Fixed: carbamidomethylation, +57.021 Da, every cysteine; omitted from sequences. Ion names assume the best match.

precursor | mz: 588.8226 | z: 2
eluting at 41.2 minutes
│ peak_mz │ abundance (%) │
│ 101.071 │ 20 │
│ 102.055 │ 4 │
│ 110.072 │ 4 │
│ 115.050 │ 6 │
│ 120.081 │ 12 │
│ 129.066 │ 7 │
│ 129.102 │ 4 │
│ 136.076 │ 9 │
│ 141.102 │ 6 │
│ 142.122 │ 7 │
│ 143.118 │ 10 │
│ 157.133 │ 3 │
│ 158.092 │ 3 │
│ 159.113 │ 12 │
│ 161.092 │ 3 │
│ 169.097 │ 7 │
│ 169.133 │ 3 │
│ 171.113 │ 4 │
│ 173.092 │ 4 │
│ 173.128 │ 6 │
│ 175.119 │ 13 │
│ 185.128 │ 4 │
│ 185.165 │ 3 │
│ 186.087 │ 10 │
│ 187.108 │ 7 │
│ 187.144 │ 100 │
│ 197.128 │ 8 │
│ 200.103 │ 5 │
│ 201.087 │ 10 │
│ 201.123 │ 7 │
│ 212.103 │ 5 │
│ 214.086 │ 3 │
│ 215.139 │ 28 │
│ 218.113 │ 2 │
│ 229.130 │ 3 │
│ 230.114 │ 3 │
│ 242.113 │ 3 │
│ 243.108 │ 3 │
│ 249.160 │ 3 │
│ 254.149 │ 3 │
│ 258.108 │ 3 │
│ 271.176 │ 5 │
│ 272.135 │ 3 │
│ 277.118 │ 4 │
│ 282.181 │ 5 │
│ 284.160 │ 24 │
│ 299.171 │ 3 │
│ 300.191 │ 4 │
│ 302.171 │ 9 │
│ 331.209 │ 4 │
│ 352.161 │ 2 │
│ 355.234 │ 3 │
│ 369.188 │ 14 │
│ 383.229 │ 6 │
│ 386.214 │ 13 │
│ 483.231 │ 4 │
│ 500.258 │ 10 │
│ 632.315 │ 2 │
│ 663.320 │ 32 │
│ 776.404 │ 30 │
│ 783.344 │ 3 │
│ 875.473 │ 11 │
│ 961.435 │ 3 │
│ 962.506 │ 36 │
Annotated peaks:
136.076	imm(Y)
158.092	y1-NH3
159.113	int(SV-CO)
169.097	int(SV-H2O)
173.128	int(LS-CO)
175.119	y1
187.108	int(SV)
187.144	a2
197.128	b2-H2O
201.123	int(LS)
212.103	int(NP)
215.139	b2
272.135	y2-NH3
282.181	int(LSV-H2O)
284.160	b3-H2O
300.191	int(LSV)
302.171	b3
369.188	y3-NH3
383.229	b4-H2O
386.214	y3
483.231	y4-NH3
500.258	y4
663.320	y5
776.404	y6
875.473	y7
962.506	y8
Possible sequences: {"TLSVIYNPNR": "confident"}
Mods: none; Calculated monoisotopic mass: 1175.6299 Da; Error: +0.7 ppm; Matched intensity: 69%; Bonds covered: 7 of 9; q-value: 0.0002

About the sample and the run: Sample species: Synechococcus elongatus PCC 7942 = FACHB-805. Conditions of this sample: strain: PCC 7942; material: isolated thylakoid membranes; genotype: wild type; medium: BG11; treatment: growth light (40 µmol photons m-2 s-1); time: 14 days. The protease here was trypsin. Instrument of acquisition: Q Exactive.